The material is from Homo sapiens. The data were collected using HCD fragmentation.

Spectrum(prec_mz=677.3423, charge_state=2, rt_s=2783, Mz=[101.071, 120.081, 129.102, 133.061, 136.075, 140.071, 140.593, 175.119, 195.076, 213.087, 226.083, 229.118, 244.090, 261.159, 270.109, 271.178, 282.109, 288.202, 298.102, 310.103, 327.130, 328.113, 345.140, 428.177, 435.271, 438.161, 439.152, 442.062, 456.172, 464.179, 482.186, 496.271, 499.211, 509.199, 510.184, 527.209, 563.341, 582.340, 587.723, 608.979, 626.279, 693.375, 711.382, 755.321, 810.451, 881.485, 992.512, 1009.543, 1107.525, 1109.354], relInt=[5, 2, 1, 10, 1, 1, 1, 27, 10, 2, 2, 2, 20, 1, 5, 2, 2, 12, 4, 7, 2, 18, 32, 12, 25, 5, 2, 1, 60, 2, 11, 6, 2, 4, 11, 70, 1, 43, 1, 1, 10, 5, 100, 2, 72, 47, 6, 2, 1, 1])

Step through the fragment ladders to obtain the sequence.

Charge 2+ and m/z 677.3423 put the neutral mass of the precursor at 1352.670 Da.

From the C-terminus, the y series, with water plus one proton (19.018) as its origin:
y1 175.119: +156.101 = R
y2 288.202: +113.083 = L/I
y3 435.271: +147.069 = F
y4 582.340: +147.069 = F
y5 711.382: +129.042 = E
y6 810.451: +99.069 = V
y7 881.485: +71.034 = A
y8 1009.543: +128.058 = Q
From the end of the y ladder to the whole peptide (MH+): 344.13 = an unread stretch

Partial sequence: [344.13 Da]QAVEFFLR. I and L are not distinguished.

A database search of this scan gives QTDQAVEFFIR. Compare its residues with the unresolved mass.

The gap of 344.13 is QTD, calculated 344.133.
Its calculated mass is 1352.672 Da, and the precursor gives 1352.670.

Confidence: very strong, 98%
Peak annotations: 711.382 -> y5 | 810.451 -> y6 | 527.209 -> b5-NH3 | 456.172 -> b4-NH3 | 881.485 -> y7 | 582.340 -> y4 | 345.140 -> b3 | 175.119 -> y1 | 435.271 -> y3 | 244.090 -> int(DQ) | 328.113 -> b3-NH3 | 288.202 -> y2 | 626.279 -> b6-NH3 | 496.271 -> y8-H2O^2+ | 992.512 -> y8-NH3 | 101.071 -> a1 | 693.375 -> y5-H2O | 213.087 -> b2-NH3 | 755.321 -> b7-NH3 | 1009.543 -> y8 | 120.081 -> immonium F | 327.130 -> b3-H2O | 229.118 -> int(VE) | 271.178 -> y2-NH3 | 261.159 -> int(FI)